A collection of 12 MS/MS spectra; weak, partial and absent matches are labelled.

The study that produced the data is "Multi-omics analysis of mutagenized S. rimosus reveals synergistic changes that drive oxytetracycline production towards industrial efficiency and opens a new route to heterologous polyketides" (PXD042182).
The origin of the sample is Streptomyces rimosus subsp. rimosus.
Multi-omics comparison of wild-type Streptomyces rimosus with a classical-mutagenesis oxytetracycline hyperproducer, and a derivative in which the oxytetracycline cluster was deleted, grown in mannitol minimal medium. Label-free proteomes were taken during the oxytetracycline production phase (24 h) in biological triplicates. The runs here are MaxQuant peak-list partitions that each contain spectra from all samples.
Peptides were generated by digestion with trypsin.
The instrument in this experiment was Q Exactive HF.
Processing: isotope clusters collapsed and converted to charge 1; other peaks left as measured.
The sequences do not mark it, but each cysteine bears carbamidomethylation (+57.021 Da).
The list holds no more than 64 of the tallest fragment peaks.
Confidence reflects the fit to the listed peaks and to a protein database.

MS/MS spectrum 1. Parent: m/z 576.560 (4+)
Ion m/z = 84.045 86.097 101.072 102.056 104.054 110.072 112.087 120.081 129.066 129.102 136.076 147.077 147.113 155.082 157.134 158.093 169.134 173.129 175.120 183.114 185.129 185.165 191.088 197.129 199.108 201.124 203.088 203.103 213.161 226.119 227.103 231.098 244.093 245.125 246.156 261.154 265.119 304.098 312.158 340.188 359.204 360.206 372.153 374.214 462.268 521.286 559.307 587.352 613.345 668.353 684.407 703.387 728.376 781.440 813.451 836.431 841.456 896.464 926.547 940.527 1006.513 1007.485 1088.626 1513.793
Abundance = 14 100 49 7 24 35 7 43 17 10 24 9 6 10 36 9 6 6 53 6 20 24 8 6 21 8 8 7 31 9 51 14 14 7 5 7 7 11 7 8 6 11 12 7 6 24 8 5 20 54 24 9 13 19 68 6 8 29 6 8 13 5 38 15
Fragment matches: 84.045 -> E-H2O immonium, 86.097 -> L/I immonium, 102.056 -> E immonium, 110.072 -> H immonium, 112.087 -> R-NH3 immonium, 136.076 -> Y immonium, 157.134 -> a2, 158.093 -> y1-NH3, 175.120 -> y1, 185.129 -> b2, 587.352 -> y5, 613.345 -> y11²⁺, 684.407 -> y6, 1088.626 -> y10, 1513.793 -> y15
Leading candidate: ALVTEYIGSGSHPGLHPVALER, probability 90%
Share of listed intensity explained: 35%
Neutral mass: 2302.211 Da
Order not shown by the fragments: A1-L2, V3-I7, G8-S11, P13-H16, V18-E21

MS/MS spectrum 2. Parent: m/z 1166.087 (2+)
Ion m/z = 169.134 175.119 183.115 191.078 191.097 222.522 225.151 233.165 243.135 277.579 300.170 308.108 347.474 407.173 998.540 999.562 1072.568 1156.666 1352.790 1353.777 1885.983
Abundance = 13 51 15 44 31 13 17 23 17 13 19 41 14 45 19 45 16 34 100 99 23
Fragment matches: 175.119 -> y1, 300.170 -> y3-NH3, 308.108 -> b2, 407.173 -> b3, 1156.666 -> y12, 1352.790 -> y14
Leading candidate: CFVVDGDGEPVSPSAITALVAAR, probability 60%
Neutral mass: 2330.159 Da

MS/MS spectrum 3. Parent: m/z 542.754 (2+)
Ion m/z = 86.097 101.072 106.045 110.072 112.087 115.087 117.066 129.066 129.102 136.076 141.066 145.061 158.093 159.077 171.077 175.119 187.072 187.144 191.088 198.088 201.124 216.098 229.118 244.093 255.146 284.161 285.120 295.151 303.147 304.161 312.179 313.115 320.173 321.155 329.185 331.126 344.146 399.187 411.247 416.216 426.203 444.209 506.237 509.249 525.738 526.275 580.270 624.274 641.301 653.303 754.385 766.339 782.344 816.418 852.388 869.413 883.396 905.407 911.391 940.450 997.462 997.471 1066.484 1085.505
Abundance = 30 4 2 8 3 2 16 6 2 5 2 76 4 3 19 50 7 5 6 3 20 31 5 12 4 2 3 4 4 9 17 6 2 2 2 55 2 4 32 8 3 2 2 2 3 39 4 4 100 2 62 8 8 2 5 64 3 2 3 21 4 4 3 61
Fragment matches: 86.097 -> L/I immonium, 101.072 -> int GA-CO, 110.072 -> H immonium, 112.087 -> R-NH3 immonium, 117.066 -> a2, 129.066 -> int GA, 145.061 -> b2, 158.093 -> y1-NH3, 159.077 -> int AD-CO, 175.119 -> y1, 187.072 -> int AD, 198.088 -> b3-H2O, 201.124 -> int DI-CO, 216.098 -> b3, 229.118 -> int DI, 244.093 -> int GAD, 295.151 -> y2-NH3, 312.179 -> y2, 313.115 -> b4-H2O, 321.155 -> y5²⁺, 331.126 -> b4, 344.146 -> int DID, 411.247 -> y3, 416.216 -> a5, 426.203 -> b5-H2O, 444.209 -> b5, 509.249 -> y4-NH3, 526.275 -> y4, 624.274 -> y5-NH3, 641.301 -> y5, 754.385 -> y6, 852.388 -> y7-NH3, 869.413 -> y7, 940.450 -> y8, 997.471 -> y9
Leading candidate: SGADIDDVHR, probability 99%
Share of listed intensity explained: 80%
Neutral mass: 1083.493 Da
Order not shown by the fragments: none

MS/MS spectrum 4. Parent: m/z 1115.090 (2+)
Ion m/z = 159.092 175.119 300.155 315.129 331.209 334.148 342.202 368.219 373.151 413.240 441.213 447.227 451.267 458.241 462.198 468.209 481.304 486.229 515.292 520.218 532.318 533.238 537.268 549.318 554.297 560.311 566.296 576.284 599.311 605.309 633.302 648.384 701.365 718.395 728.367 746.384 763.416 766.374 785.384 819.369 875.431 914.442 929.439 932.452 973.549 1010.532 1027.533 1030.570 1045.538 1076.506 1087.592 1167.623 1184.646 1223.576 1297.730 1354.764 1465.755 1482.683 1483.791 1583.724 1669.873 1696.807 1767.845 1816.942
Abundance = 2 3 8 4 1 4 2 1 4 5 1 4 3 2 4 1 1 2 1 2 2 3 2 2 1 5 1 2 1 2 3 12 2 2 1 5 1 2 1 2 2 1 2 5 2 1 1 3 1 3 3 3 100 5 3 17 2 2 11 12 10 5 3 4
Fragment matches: 159.092 -> W immonium, 175.119 -> y1, 300.155 -> b3, 331.209 -> y3, 342.202 -> int DIL, 373.151 -> int WEG, 413.240 -> b4, 520.218 -> int FWEG, 532.318 -> a5, 537.268 -> int PGGPLD, 549.318 -> y5, 560.311 -> b5, 576.284 -> int LFWE, 648.384 -> y6, 718.395 -> a6, 746.384 -> b6, 763.416 -> y7, 875.431 -> b7, 914.442 -> b8-H2O, 932.452 -> b8, 973.549 -> y9, 1027.533 -> b9-H2O, 1030.570 -> y10, 1045.538 -> b9, 1087.592 -> y11, 1167.623 -> y12-NH3, 1184.646 -> y12, 1297.730 -> y13, 1483.791 -> y15, 1669.873 -> y16, 1816.942 -> y17
Leading candidate: ADILFWEGIPGGPLDVFAGVR, probability 99%
Share of listed intensity explained: 67%
Neutral mass: 2228.165 Da
Order not shown by the fragments: A1-I3, P13-L14, F17-A18, G19-V20

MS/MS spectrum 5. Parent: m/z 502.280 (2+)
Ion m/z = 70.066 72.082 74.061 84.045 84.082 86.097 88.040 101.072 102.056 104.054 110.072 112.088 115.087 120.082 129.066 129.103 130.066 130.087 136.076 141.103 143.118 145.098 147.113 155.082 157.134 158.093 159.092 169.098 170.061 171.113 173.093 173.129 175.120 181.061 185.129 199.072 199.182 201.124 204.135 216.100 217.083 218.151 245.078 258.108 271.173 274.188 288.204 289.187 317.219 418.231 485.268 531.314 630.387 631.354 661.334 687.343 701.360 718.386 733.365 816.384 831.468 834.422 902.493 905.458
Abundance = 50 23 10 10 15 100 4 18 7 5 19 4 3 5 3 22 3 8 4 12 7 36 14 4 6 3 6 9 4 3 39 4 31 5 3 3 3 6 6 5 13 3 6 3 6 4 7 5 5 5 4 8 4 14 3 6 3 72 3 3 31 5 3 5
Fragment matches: 74.061 -> a1, 84.045 -> Q-NH3 immonium, 86.097 -> L/I immonium, 101.072 -> Q immonium, 112.088 -> R-NH3 immonium, 145.098 -> a2, 155.082 -> b2-H2O, 157.134 -> int AI-CO, 158.093 -> y1-NH3, 173.093 -> b2, 173.129 -> int IS-CO, 175.120 -> y1, 185.129 -> int AI, 201.124 -> int IS, 216.100 -> int SQ, 631.354 -> y5, 701.360 -> y6-NH3, 718.386 -> y6, 831.468 -> y7
Leading candidate: TAISQSLQR, probability 98%
Share of listed intensity explained: 54%
Neutral mass: 1002.545 Da
Order not shown by the fragments: T1-A2, Q5-Q8

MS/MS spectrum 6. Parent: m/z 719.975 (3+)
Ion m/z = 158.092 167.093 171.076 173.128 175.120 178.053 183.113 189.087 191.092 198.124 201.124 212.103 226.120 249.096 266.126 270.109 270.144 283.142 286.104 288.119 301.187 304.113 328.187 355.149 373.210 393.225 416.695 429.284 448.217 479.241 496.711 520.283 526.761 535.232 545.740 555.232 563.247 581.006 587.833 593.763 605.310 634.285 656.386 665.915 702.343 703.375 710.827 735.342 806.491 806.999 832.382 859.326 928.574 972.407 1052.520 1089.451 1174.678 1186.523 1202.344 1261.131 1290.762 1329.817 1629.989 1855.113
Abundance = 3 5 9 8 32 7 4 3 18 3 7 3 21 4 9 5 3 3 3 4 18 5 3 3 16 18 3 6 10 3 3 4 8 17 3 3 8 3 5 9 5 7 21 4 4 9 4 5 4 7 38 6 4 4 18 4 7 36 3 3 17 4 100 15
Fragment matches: 158.092 -> y1-NH3, 173.128 -> a2, 175.120 -> y1, 183.113 -> b2-H2O, 201.124 -> b2, 270.109 -> int TAD-H2O, 270.144 -> b3-H2O, 288.119 -> int TAD, 416.695 -> y8²⁺, 448.217 -> y4, 496.711 -> y9²⁺, 535.232 -> b9²⁺, 563.247 -> y5, 593.763 -> y11²⁺, 634.285 -> y6, 832.382 -> y8, 972.407 -> b8, 1186.523 -> y11
Leading candidate: ISSMCQHQPPCPTADSADR, probability 99%
Share of listed intensity explained: 32%
Neutral mass: 2156.903 Da
Order not shown by the fragments: I1-S2, S3-Q8, P12-T13, S16-D18

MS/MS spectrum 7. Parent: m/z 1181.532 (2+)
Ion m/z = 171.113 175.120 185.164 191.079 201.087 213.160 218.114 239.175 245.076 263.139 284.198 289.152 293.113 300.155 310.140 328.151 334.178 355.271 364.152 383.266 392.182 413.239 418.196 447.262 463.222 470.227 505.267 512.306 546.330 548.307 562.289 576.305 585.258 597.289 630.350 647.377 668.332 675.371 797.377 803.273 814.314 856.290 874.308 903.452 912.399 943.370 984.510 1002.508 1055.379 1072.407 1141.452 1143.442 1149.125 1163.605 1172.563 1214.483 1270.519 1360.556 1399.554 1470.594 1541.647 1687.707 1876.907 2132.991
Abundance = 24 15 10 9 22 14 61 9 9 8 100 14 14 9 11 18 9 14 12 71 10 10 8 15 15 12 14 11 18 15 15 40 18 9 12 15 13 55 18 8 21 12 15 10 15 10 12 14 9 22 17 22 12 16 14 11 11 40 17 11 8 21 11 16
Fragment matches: 171.113 -> b2, 185.164 -> int VL-CO, 201.087 -> y2-NH3, 213.160 -> int VL, 218.114 -> y2, 245.076 -> int ED, 263.139 -> int VY, 284.198 -> b3, 289.152 -> y3, 293.113 -> int YE, 310.140 -> int EPT-H2O, 328.151 -> int EPT, 355.271 -> a4, 383.266 -> b4, 392.182 -> int VYE, 418.196 -> y4, 470.227 -> int PTAAE, 505.267 -> int LVYE, 546.330 -> b5, 597.289 -> int PTEPTA, 647.377 -> a6, 675.371 -> b6, 874.308 -> y8-NH3, 984.510 -> b9-H2O, 1002.508 -> b9, 1360.556 -> y13, 1687.707 -> y16
Leading candidate: AVLVYEPTEPTAAEDNDEEAAQ, probability 90%
Share of listed intensity explained: 55%
Neutral mass: 2361.049 Da
Order not shown by the fragments: A1-V2, P7-E9, P10-E18, A21-Q22

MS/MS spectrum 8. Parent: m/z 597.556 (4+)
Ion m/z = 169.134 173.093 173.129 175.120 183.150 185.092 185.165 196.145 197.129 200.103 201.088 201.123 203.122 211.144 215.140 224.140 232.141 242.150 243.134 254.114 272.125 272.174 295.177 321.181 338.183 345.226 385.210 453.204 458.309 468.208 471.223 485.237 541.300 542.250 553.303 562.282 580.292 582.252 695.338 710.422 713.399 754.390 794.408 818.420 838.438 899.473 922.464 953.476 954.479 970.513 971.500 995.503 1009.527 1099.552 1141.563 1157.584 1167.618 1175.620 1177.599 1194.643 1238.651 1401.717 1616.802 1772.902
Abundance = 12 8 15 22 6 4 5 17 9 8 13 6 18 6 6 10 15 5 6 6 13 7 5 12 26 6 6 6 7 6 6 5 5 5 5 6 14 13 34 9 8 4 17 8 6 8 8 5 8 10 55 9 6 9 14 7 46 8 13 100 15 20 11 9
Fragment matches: 175.120 -> y1, 203.122 -> a2, 254.114 -> int PSS-H2O, 272.125 -> int PSS, 385.210 -> int PSSL, 541.300 -> int PSSLGV, 953.476 -> y8-H2O, 954.479 -> y8-NH3, 971.500 -> y8, 1167.618 -> y10, 1238.651 -> y11, 1401.717 -> y12, 1616.802 -> y14, 1772.902 -> y16
Leading candidate: MVPSSLGVSQYAPVPADEDLRR, probability 90%
Share of listed intensity explained: 30%
Neutral mass: 2386.195 Da
Order not shown by the fragments: M1-L6, G7-V8, S9-Q10, P13-V14, P15-R21

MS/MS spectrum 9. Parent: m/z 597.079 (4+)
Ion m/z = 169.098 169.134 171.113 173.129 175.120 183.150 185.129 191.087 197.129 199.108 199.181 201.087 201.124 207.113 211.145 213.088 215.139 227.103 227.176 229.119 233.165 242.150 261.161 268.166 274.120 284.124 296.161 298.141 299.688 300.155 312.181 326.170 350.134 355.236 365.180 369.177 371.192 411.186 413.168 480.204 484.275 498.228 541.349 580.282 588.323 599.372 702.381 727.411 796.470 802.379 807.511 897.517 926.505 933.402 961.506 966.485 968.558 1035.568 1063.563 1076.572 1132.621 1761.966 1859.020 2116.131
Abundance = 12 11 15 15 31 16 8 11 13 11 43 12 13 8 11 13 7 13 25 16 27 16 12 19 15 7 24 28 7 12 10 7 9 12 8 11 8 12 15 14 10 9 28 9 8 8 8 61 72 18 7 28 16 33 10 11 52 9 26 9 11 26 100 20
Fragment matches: 175.120 -> y1, 242.150 -> int LGA, 296.161 -> int PTP, 298.141 -> int AEP, 299.688 -> y6²⁺, 371.192 -> int LGAE, 796.470 -> y8, 1761.966 -> y16, 1859.020 -> y17, 2116.131 -> y20
Leading candidate: GVLGAEPPIKDVFEHPTPAALAR, probability 90%
Share of listed intensity explained: 29%
Neutral mass: 2384.287 Da
Order not shown by the fragments: G1-L3, G4-E6, P8-H15, P16-T17, P18-A22

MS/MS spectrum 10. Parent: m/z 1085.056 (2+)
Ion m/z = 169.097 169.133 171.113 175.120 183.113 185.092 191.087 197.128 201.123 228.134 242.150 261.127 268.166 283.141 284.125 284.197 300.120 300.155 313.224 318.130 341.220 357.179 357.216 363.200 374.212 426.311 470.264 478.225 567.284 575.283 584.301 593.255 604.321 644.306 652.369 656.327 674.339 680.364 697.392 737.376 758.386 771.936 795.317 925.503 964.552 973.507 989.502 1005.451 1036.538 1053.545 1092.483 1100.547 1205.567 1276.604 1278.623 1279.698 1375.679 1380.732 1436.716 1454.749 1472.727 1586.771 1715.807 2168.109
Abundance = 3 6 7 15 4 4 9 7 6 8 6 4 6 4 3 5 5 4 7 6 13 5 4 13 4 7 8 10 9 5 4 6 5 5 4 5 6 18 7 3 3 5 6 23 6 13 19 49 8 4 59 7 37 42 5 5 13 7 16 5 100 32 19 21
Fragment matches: 169.133 -> int PV-CO, 171.113 -> b2, 175.120 -> y1, 183.113 -> int LS-H2O, 185.092 -> int SP, 197.128 -> int PV, 201.123 -> int LS, 228.134 -> int GLG, 268.166 -> int PVA, 284.197 -> b3, 300.155 -> int GIE, 313.224 -> a4, 341.220 -> b4, 357.179 -> int IEN, 363.200 -> y3, 478.225 -> y4, 593.255 -> y5, 680.364 -> b7-NH3, 697.392 -> b7, 795.317 -> y7, 964.552 -> b10, 1005.451 -> y9, 1092.483 -> y10, 1205.567 -> y11, 1276.604 -> y12, 1375.679 -> y13, 1472.727 -> y14, 1586.771 -> y15, 1715.807 -> y16
Leading candidate: IGLGIENPVALSPLSDDDSTR, probability 99%
Share of listed intensity explained: 67%
Neutral mass: 2168.097 Da
Order not shown by the fragments: I1-G2, P13-L14, S15-D16, S19-T20

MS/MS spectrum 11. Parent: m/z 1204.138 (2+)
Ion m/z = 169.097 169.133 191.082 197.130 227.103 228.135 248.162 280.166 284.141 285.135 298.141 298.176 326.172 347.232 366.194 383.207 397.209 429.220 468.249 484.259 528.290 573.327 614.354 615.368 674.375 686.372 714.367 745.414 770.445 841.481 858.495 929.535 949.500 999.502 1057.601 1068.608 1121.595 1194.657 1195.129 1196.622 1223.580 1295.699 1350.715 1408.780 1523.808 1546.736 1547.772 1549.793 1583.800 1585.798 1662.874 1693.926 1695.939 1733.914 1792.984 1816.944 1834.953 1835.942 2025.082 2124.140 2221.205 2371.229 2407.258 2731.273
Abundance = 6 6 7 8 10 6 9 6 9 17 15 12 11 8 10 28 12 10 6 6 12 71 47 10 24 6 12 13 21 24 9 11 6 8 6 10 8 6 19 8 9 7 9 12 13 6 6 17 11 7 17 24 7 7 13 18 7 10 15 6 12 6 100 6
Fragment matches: 169.133 -> int PV-CO, 197.130 -> int PV, 227.103 -> int PE, 248.162 -> y2, 280.166 -> int PVT-H2O, 284.141 -> b2, 298.176 -> int PVT, 326.172 -> int PEV, 347.232 -> y3, 383.207 -> b3, 429.220 -> int PVTM, 484.259 -> b4, 528.290 -> int PVTMV, 573.327 -> y5, 674.375 -> y6, 686.372 -> a6, 714.367 -> b6, 745.414 -> y7, 841.481 -> y8-NH3, 858.495 -> y8, 929.535 -> y9, 999.502 -> b9, 1057.601 -> y10, 1194.657 -> y11, 1195.129 -> precursor-H2O²⁺, 1295.699 -> y12, 1408.780 -> y13, 1523.808 -> y14, 1549.793 -> b14, 1662.874 -> b15, 1693.926 -> y16, 1733.914 -> b16, 1792.984 -> y17, 1816.944 -> b17-H2O, 1834.953 -> b17, 1835.942 -> b17 13C, 2025.082 -> y19, 2124.140 -> y20, 2221.205 -> y21
Leading candidate: WPVTMVGLDLTHQALATPEVTK, probability 99%
Share of listed intensity explained: 60%
Neutral mass: 2406.261 Da
Order not shown by the fragments: G7-L8, P18-E19, T21-K22

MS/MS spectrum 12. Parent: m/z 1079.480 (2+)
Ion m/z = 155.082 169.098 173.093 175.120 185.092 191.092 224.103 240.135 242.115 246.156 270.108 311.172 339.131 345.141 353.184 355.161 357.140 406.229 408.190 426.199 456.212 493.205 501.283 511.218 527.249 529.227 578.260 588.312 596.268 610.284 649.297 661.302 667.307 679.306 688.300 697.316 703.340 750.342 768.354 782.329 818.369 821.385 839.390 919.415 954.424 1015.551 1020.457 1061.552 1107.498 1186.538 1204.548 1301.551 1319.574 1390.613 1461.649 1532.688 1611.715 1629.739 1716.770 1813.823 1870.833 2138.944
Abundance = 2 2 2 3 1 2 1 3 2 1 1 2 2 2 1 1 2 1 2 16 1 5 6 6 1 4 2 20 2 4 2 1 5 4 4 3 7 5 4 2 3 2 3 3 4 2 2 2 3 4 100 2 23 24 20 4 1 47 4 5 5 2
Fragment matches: 155.082 -> b2-H2O, 169.098 -> int PA, 173.093 -> b2, 175.120 -> y1, 185.092 -> int PS, 224.103 -> int GPS-H2O, 240.135 -> int PAA, 242.115 -> int GPS, 246.156 -> y2, 270.108 -> b3-H2O, 311.172 -> int PAAA, 345.141 -> b4, 353.184 -> int PSPA, 355.161 -> int AADP, 357.140 -> int DGPS, 426.199 -> int PAAAD, 501.283 -> y5, 511.218 -> b6-H2O, 529.227 -> b6, 588.312 -> y6, 679.306 -> b8-H2O, 697.316 -> b8, 703.340 -> y7, 750.342 -> b9-H2O, 768.354 -> b9, 818.369 -> y8, 821.385 -> b10-H2O, 839.390 -> b10, 919.415 -> y9, 954.424 -> b11, 1020.457 -> y10, 1107.498 -> y11, 1186.538 -> y12-H2O, 1204.548 -> y12, 1319.574 -> y13, 1390.613 -> y14, 1461.649 -> y15, 1532.688 -> y16, 1611.715 -> y17-H2O, 1629.739 -> y17, 1716.770 -> y18, 1813.823 -> y19, 1870.833 -> y20
Leading candidate: TADGPSPAAADPSTTDDSPSAAR, probability 99%
Share of listed intensity explained: 89%
Neutral mass: 2156.945 Da
Order not shown by the fragments: T1-A2, P19-A21